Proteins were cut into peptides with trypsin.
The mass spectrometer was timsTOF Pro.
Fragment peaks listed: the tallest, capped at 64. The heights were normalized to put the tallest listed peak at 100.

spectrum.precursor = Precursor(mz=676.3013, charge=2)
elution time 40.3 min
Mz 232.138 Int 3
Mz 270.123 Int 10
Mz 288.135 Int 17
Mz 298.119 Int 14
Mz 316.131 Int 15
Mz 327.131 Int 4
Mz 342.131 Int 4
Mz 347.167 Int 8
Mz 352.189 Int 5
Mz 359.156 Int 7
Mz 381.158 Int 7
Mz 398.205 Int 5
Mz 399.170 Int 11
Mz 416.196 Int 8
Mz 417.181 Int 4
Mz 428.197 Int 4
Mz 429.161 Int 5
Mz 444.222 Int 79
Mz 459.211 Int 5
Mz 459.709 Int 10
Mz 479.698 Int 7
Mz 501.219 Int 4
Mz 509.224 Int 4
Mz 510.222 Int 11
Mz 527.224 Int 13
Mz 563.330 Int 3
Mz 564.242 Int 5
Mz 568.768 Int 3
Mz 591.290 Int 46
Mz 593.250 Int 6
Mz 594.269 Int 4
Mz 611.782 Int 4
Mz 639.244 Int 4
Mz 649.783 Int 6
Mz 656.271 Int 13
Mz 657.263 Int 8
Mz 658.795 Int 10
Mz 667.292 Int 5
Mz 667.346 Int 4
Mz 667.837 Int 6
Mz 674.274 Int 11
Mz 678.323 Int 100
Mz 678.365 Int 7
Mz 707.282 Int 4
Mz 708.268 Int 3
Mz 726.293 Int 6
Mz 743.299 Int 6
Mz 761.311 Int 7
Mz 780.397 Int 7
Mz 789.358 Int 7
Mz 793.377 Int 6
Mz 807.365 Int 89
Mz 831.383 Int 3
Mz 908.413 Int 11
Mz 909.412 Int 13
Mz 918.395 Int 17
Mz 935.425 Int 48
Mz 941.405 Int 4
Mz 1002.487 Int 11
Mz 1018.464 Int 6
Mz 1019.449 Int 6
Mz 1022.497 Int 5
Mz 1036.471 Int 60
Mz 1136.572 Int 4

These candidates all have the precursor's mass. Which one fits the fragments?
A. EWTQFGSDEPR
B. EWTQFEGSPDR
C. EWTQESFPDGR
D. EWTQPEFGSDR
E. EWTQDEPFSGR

Choice C, EWTQESFPDGR.

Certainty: 99%
Assigned peaks:
- y6, 678.323
- y7, 807.365
- y4, 444.222
- y9, 1036.471
- y8, 935.425
- y5, 591.290
- y8-17, 918.395
- a2, 288.135
- b2, 316.131
- b2-18, 298.119
- b4-18, 527.224
- b5-18, 656.271
- b5, 674.274
- y9-17(2+), 510.222
- b3-18, 399.170
- y8-17(2+), 459.709
- b5-17, 657.263
- y3, 347.167
- int(WTQ), 416.196
- b6, 761.311
- int(TQE), 359.156
- y7-18, 789.358
- y9-17, 1019.449
- y9-18, 1018.464
- b6-18, 743.299
- parent-18(2+), 667.292
- y8-18(2+), 459.211
- y10(2+), 611.782
- b3, 417.181
- y2, 232.138